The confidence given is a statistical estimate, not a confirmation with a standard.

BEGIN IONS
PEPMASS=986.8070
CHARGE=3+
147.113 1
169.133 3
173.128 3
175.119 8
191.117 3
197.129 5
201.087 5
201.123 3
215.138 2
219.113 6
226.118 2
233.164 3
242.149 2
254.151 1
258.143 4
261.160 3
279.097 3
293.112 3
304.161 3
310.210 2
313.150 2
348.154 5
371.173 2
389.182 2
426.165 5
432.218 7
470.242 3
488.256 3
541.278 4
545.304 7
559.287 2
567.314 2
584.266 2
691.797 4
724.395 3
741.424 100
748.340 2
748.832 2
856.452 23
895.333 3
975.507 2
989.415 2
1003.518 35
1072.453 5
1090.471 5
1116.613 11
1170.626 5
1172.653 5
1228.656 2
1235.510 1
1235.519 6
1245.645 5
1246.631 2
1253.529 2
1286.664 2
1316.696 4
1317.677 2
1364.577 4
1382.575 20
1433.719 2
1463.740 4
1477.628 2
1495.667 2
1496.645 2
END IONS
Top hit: TVGMVAGDEETYEIFAELFDPVIQER [very high, 99%]
Calculated mass: 2957.4005 Da
Share of listed intensity explained: 86%
Cleavages seen: 20 of 25
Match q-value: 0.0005
Protein's organism: Cricetulus griseus
Measured neutral mass: 2957.399 Da
Stretches of unproven order: T1-V2, G7-E10, P21-V22
Assignments: 169.13 [PV-CO internal] | 173.13 [a2] | 175.12 [y1] | 191.12 [FA-CO internal] | 197.13 [PV internal] | 201.09 [AE internal] | 201.12 [b2] | 219.11 [FA internal] | 233.16 [IF-CO internal] | 242.15 [IQ internal] | 258.14 [b3] | 261.16 [IF internal] | 293.11 [YE internal] | 304.16 [y2] | 310.21 [PVI internal] | 348.15 [FAE internal] | 371.17 [b4-H2O] | 389.18 [b4] | 432.22 [y3] | 470.24 [b5-H2O] | 488.26 [b5] | 541.28 [b6-H2O] | 545.30 [y4] | 559.29 [b6] | 567.31 [PVIQE internal] | 724.40 [y6-NH3] | 741.42 [y6] | 856.45 [y7] | 989.42 [b10] | 1003.52 [y8] | 1072.45 [b11-H2O] | 1090.47 [b11] | 1116.61 [y9] | 1235.52 [b12-H2O] | 1245.65 [y10] | 1253.53 [b12] | 1316.70 [y11] | 1364.58 [b13-H2O] | 1382.58 [b13] | 1463.74 [y12] | 1477.63 [b14-H2O] | 1495.67 [b14]

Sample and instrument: Organism of origin: Cricetulus griseus. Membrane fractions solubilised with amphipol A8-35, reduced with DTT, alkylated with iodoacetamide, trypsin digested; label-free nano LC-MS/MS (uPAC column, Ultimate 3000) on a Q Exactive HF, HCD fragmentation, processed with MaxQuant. Conditions of this sample: strain: CHO cells; material: cells; extract: membrane fraction. Proteolysis: trypsin. Measurements were performed with Q Exactive HF as the instrument. Fragment m/z values are singly charged equivalents where a charge could be assigned, and as recorded otherwise.